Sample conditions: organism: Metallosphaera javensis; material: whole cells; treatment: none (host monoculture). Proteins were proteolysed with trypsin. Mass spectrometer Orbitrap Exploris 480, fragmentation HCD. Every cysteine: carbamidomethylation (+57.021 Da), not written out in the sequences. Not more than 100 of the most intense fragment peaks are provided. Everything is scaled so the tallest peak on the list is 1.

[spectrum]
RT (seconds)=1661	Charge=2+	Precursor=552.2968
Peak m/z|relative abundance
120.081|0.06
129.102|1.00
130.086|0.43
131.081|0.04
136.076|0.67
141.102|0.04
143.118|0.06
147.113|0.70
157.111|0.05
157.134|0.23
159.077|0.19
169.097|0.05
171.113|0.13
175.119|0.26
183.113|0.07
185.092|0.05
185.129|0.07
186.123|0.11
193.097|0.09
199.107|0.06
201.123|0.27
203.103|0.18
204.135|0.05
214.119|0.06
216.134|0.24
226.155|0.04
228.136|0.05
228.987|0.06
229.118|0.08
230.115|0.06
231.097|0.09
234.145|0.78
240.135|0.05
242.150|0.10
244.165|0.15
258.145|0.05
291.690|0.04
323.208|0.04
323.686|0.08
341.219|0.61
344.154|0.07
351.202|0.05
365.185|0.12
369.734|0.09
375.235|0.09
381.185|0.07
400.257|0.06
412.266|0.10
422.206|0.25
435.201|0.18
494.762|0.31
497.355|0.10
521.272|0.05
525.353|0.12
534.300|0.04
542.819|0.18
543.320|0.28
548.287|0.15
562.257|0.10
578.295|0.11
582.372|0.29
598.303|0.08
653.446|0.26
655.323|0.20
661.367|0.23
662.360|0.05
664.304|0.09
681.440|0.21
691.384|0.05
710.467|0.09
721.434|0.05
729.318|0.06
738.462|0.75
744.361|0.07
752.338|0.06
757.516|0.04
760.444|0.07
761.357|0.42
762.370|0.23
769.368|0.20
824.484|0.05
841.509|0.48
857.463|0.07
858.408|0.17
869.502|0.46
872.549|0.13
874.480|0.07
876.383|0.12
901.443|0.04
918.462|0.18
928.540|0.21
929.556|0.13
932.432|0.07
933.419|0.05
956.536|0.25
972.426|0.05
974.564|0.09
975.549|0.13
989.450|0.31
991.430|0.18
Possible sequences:
1. TGANVIICQK [90%]
Modified residues: only the fixed ones | Precursor error: -1.3 ppm | Explained intensity: 20% | Neutral mass: 1102.579 Da
Peaks accounted for:
y1-H2O 129.102
y1 147.113
y1-NH3 130.086
y5 661.367
b2 159.077
y3 435.201
y4 548.287
b4 344.154
y7 874.480
y6 760.444
y7-NH3 857.463
b3 230.115
y2-NH3 258.145
a2 131.081
Another precursor seems to contribute: RVGIVGVGMSK (2+, m/z 551.82): y2 234.145, y3 365.185, y4 422.206, y5 521.272, b5 525.353, y6 578.295, b6 582.372, b7 681.440, b8 738.462, b9 869.502, b10 956.536